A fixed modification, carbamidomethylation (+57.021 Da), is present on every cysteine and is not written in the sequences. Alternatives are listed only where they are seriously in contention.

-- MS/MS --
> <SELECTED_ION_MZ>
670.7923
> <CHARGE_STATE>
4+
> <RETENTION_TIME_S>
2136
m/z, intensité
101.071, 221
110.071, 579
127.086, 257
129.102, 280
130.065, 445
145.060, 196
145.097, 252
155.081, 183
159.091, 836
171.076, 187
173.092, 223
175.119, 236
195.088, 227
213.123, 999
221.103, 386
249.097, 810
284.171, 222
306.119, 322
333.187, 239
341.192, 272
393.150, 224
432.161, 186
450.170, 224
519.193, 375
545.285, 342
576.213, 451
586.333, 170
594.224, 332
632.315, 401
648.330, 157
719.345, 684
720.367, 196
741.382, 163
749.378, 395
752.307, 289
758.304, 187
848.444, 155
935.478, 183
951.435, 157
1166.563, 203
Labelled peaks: 284.17 = y2; 341.19 = y3; 545.29 = y5; 632.32 = y6; 719.35 = y7; 249.10 = b2; 306.12 = b3; 393.15 = b4; 450.17 = b5; 594.22 = b7; 752.31 = b16++; 129.10 = y1-H2O; 432.16 = b5-H2O; 519.19 = b6-H2O; 576.21 = b7-H2O; 221.10 = a2; 127.09 = internal GP-CO; 145.06 = internal GS; 155.08 = internal GP; 195.09 = internal HG; 101.07 = Q immonium; 110.07 = H immonium; 159.09 = W immonium
Matches:
- (-17.03)-QHGSGSGWSSSNGPHGSVSGQSSGFGHK: 0.90
Monoisotopic mass: 2679.1447 Da
Source protein: Hornerin (HRNR, Q86YZ3)
Residues: 677-704
Neutral mass: 2679.140 Da
Residues the ladder does not order: Q1-H2, S6-G7, W8-G16, S17-Q21, G24-F25, H27-K28
Apparently also in the isolation window: TASGSSVTSLDGTR [z=2] - 173.09 = b2; 175.12 = y1; 333.19 = y3; 648.33 = y6; 749.38 = y7; 848.44 = y8; 935.48 = y9; 1166.56 = y12

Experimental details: This sample is of Homo sapiens origin. The sample: material: breast tumour tissue (FFPE) spiked with super-SILAC mix. Fragmentation = HCD.